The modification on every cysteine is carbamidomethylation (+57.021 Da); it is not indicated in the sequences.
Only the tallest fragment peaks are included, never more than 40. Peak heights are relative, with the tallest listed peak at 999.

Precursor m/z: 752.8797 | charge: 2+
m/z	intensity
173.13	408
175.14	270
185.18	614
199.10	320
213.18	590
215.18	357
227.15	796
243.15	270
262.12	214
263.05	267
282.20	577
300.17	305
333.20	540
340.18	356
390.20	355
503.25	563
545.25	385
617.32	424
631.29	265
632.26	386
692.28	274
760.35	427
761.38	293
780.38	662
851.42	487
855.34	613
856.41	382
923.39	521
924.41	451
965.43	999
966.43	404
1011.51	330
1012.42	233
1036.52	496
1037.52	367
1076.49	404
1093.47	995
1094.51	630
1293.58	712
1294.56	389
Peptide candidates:
1. IEPEIYEQLQDK | 0.99
Mods: none
Chemical formula: C67H105N15O24
Error: -0.6 ppm
Intensity explained: 23%
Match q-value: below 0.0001
Taxon: Trichodesmium erythraeum
Measured neutral mass: 1503.745 Da
Assignments:
173.13	408	?
175.14	270	?
185.18	614	?
199.10	320	?
213.18	590	?
215.18	357	a2
227.15	796	?
243.15	270	b2
262.12	214	y2
263.05	267	?
282.20	577	?
300.17	305	?
333.20	540	?
340.18	356	b3
390.20	355	y3
503.25	563	y4
545.25	385	?
617.32	424	?
631.29	265	y5
632.26	386	?
692.28	274	?
760.35	427	y6
761.38	293	?
780.38	662	?
851.42	487	?
855.34	613	?
856.41	382	?
923.39	521	y7
924.41	451	?
965.43	999	?
966.43	404	?
1011.51	330	?
1012.42	233	?
1036.52	496	y8
1037.52	367	y8 isotope
1076.49	404	?
1093.47	995	?
1094.51	630	?
1293.58	712	?
1294.56	389	?

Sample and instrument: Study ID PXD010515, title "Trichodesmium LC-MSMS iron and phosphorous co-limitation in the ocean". Sample species: Trichodesmium erythraeum IMS101. Conditions of this sample: strain: IMS101. Proteolysis was carried out with trypsin. The mass spectrometer used for acquisition was Orbitrap Fusion. Fragment m/z values are accurate only to about 0.5.